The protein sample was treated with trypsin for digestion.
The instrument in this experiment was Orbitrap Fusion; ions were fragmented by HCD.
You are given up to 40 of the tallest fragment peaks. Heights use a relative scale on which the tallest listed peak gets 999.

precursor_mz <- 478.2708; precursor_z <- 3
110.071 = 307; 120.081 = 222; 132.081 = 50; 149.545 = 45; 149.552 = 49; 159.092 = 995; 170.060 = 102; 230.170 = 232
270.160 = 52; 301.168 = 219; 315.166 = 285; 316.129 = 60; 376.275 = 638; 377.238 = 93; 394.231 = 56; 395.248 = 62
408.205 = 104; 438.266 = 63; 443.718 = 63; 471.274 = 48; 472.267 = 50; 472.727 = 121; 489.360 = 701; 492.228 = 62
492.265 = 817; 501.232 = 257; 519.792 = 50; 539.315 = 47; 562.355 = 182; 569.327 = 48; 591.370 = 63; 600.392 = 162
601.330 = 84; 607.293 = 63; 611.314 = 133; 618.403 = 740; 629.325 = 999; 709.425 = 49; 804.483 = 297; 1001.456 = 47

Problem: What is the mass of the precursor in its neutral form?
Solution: The expression (m/z − 1.00728) × 3 evaluates to 1431.791 Da.

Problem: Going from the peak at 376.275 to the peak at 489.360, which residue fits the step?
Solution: The difference is 113.085, which corresponds to leucine or isoleucine (L/I), residue mass 113.084.

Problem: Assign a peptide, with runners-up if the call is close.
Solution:
- (tmt)-FN(deam)HWELK(tmt)	99%

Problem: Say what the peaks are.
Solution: immonium H (110.071), immonium F (120.081), immonium W (159.092), cleaved tag (230.170), b3 2+ (315.166), internal-WE (316.129), y1 (376.275), b1 (377.238), y4-NH3 2+ (394.231), b4 2+ (408.205), y5 2+ (471.274), precursor-H2O 3+ (472.267), b5 2+ (472.727), y2 (489.360), b2 (492.265), y3-H2O (600.392), a3 (601.330), b3-H2O (611.314), y3 (618.403), b3 (629.325), y4 (804.483)

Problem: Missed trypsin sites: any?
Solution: No site was missed.

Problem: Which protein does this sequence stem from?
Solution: Bifunctional glutamate/proline--tRNA ligase (EPRS1, P07814), residues 1355 to 1361.

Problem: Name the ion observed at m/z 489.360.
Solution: The annotation at m/z 489.360 is y2, which stands for the last 2 residues (LK), charge 1+.